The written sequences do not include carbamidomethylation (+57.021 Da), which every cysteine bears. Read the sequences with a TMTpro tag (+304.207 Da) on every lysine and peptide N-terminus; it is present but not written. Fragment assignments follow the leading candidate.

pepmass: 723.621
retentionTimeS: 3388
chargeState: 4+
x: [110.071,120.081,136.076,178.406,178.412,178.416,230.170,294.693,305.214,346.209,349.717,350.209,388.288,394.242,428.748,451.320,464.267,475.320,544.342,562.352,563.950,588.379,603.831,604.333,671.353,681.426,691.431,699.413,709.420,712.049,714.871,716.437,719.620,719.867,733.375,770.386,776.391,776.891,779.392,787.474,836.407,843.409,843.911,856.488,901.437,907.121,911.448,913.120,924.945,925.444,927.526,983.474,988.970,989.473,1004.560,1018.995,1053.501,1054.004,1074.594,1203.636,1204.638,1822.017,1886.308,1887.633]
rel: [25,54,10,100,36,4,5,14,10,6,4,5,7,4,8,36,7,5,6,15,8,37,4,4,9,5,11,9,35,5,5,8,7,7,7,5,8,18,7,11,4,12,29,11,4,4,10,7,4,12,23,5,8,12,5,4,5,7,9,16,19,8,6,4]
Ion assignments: 451.32 = y(1), 588.38 = y(2), 294.69 = y(2)++, 716.44 = y(3), 787.47 = y(4), 394.24 = y(4)++, 603.83 = y(7)++, 776.39 = y(10)++, 475.32 = b(2), 562.35 = b(3), 709.42 = b(4), 856.49 = b(5), 927.53 = b(6), 1074.59 = b(7), 1203.64 = b(8), 843.41 = b(12)++, 924.95 = b(13)++, 988.97 = b(14)++, 699.41 = y(3)-NH3, 350.21 = y(3)-NH3++, 836.41 = y(11)-NH3++, 544.34 = b(3)-H2O, 681.43 = a(4), 110.07 = imm(H), 120.08 = imm(F), 136.08 = imm(Y), 305.21 = cleaved tag, 604.33 = y(7)++ M+1, 989.47 = b(14)++ M+1, 1204.64 = b(8) M+1
Rank 1: GLSFFAFEHSEEYQQAQHK
Certainty: 99%
Other possibilities: nothing close
PTMs: only the fixed ones
Elemental formula: C120[13C]14H193N29[15N]4O38
Calculated monoisotopic mass: 2890.4535 Da
Intensity explained: 53%
Cleavages seen: 15 of 18
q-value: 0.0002
Protein: Ribosome quality control complex subunit TCF25 (TCF25, Q9BQ70)
Location: 244-262

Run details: The sample material stems from Homo sapiens. Sample details: strain: HCT116; material: cell lysate; extract: soluble fraction after 48-58 °C heat gradient; multiplexed treatments: water control, O-acetyl-ADP-ribose, ADP-ribose, nicotinamide, NAD, AMP (1 mM each). Protease used: trypsin. Spectra were acquired by HCD fragmentation; the instrument was Orbitrap Fusion Lumos.